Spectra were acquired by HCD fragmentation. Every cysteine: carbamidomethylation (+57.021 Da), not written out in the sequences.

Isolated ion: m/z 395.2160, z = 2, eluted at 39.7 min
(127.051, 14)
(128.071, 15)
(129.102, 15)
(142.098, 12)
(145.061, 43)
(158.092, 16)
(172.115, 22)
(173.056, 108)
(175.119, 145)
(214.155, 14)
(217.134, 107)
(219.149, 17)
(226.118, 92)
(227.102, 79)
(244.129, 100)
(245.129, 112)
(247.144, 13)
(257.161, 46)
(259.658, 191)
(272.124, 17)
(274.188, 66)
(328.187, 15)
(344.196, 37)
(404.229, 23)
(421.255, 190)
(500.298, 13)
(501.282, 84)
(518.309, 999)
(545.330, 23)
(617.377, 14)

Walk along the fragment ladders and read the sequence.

In neutral form, the 2+ precursor at m/z 395.2160 has a mass of 788.417 Da.

y ladder from the C-terminus, baseline water + proton = 19.018:
y1 175.119: +156.101 = R
y2 274.188: +99.069 = V
y3 421.255: +147.067 = F
y4 518.309: +97.054 = P
y5 617.377: +99.068 = V
Last y ion to MH+: 172.05 = a gap (could be D + G, in either order)

Start at 1.007 (a proton) and follow the b series from the N-terminus:
b2 173.056: +172.049 = a gap (could be D + G, in either order)
b3 272.124: +99.068 = V

Partial sequence: <gap 172.049>VPFVR.

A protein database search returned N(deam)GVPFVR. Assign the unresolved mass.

The gap of 172.049 is N(deam)G, calculated 172.048.
Its calculated mass is 788.418 Da, and the precursor gives 788.417.

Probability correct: 0.99
Assigned peaks: 518.31 y4, 259.66 y4^2, 421.26 y3, 175.12 y1, 245.13 internal PF, 173.06 b2, 217.13 internal PF-CO, 244.13 a3, 501.28 y4-NH3, 274.19 y2, 257.16 y2-NH3, 145.06 a2, 344.20 internal VPF, 404.23 y3-NH3, 272.12 b3, 219.15 internal FV-CO, 158.09 y1-NH3, 617.38 y5, 500.30 y4-H2O, 247.14 internal FV